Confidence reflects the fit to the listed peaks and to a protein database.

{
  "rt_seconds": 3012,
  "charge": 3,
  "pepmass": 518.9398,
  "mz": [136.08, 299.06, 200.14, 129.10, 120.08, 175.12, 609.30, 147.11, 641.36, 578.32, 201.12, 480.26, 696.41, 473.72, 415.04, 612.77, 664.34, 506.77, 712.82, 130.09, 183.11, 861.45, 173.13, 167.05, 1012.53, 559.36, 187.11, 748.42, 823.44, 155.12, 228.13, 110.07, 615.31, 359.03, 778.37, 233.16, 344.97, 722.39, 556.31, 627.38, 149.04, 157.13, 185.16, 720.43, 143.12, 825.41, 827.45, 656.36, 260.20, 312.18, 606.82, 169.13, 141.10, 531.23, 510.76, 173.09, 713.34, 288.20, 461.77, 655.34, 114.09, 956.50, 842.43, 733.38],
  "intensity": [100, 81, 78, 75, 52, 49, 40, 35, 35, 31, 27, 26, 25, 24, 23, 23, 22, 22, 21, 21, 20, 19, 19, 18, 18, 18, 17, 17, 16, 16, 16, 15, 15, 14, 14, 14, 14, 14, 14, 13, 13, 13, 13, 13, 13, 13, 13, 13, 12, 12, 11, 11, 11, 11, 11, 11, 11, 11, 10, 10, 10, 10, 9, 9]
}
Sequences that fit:
  NIDSIGQMHATLVR | very high
Elemental formula: C65H111N21O21S
Matched intensity: 21%
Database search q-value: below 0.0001
Taxon: Nasonia vitripennis
Precursor neutral mass: 1553.798 Da
Residues the ladder does not order: N1-I2, S4-I5, G6-Q7, A10-V13
Matched peaks:
- y1 +R, 175.12
- y5, 559.36
- y6 +H, 696.41
- y7 +M, 827.45
- y9 +GQ, 1012.53
- y9++, 506.77
- y11++ +SI, 606.82
- y12++ +D, 664.34
- b2 +NI, 228.13
- y12-H2O++, 655.34
- a2, 200.14
- H immonium, 110.07

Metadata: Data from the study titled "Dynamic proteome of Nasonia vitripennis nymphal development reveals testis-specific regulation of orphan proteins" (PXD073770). The sample was sourced from Nasonia vitripennis. Proteolytic enzyme: trypsin. The mass spectrometer used for acquisition was Q Exactive HF.